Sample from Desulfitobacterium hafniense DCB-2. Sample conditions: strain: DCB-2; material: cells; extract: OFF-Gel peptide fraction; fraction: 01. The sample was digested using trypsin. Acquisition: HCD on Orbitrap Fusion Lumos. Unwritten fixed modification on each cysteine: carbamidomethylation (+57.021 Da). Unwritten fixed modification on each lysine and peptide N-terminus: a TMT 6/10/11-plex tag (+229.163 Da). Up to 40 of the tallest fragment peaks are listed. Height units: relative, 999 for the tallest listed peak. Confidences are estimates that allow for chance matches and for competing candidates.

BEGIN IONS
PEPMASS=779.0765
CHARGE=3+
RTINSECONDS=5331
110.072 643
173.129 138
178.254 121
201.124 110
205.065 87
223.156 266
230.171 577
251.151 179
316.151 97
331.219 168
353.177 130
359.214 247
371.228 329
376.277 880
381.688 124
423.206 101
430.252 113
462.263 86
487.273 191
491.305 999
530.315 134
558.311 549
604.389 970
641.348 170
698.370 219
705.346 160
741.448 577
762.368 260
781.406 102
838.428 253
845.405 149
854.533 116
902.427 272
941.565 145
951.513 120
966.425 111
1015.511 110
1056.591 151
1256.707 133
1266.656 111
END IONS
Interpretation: EAGAM[+15.9949]GM[+15.9949]GISLDSLHIDK
Estimated confidence: 99%
Elemental formula: C93[13C]8H169N23[15N]2O33S2 | Mass error: +4.8 ppm | Matched intensity: 89% | Bonds covered: 15 of 17 | Source protein: Radical SAM domain protein (Dhaf_3350, B8G2L8) | Protein positions: 96-113 | Species: Desulfitobacterium hafniense | Neutral mass: 2334.208 Da | Order not fixed by the main ion series: M7-G8, S10-L11
Labelled peaks:
376.277 → y1
491.305 → y2
604.389 → y3
741.448 → y4
371.228 → y4^2
854.533 → y5
941.565 → y6
1056.591 → y7
1256.707 → y9
359.214 → b1
430.252 → b2
487.273 → b3
558.311 → b4
705.346 → b5
762.368 → b6
966.425 → b8
641.348 → b5-64
698.370 → b6-64
845.405 → b7-64
902.427 → b8-64
1015.511 → b9-64
331.219 → a1
530.315 → a4
173.129 → IS-28 internal
201.124 → IS internal
205.065 → M[+15.9949]G internal
223.156 → LH-28 internal
251.151 → LH internal
316.151 → SLD internal
110.072 → Imm-H
230.171 → intact tag